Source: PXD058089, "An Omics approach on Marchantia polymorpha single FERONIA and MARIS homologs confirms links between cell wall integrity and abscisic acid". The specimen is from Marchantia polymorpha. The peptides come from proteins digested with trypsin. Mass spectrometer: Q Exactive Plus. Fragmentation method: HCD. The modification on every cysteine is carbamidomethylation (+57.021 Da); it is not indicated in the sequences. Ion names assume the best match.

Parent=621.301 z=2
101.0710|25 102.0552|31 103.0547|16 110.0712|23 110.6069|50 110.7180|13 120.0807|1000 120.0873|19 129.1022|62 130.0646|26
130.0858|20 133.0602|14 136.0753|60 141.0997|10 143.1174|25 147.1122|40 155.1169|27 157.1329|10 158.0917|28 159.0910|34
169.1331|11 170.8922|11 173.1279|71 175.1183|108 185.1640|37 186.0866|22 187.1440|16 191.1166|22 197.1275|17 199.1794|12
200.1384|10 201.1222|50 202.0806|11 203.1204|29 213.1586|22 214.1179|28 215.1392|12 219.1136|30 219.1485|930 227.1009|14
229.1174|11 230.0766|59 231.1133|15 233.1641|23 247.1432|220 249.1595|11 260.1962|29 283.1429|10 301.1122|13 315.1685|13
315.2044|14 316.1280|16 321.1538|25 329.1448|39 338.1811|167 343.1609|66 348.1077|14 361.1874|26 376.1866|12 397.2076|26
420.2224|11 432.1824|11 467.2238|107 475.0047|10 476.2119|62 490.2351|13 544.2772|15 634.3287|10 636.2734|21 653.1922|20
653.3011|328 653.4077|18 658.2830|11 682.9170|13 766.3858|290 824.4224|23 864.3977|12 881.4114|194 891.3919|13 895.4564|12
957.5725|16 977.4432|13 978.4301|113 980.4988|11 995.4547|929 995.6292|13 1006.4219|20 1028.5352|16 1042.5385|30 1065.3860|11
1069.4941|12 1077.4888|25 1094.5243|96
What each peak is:
102.0552 Imm-E
120.0807 Imm-F
136.0753 Imm-Y
158.0917 y1-NH3
159.0910 Imm-W
175.1183 y1
201.1222 internal DL-CO
202.0806 internal ND-CO
214.1179 internal VN
219.1485 a2
229.1174 internal DL
230.0766 internal ND
247.1432 b2
316.1280 internal WE
321.1538 y2-NH3
329.1448 internal VND
338.1811 y2
343.1609 internal NDL
361.1874 b3
467.2238 y3
476.2119 b4
636.2734 y4-NH3
653.3011 y4
766.3858 y5
881.4114 y6
977.4432 y7-H2O
978.4301 y7-NH3
995.4547 y7
1077.4888 y8-NH3
1094.5243 y8
Call: FVNDLWEYR (99%)
Mods: none
Intensity explained: 81%
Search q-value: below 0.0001
Observed mass: 1240.587 Da
Stretches of unproven order: none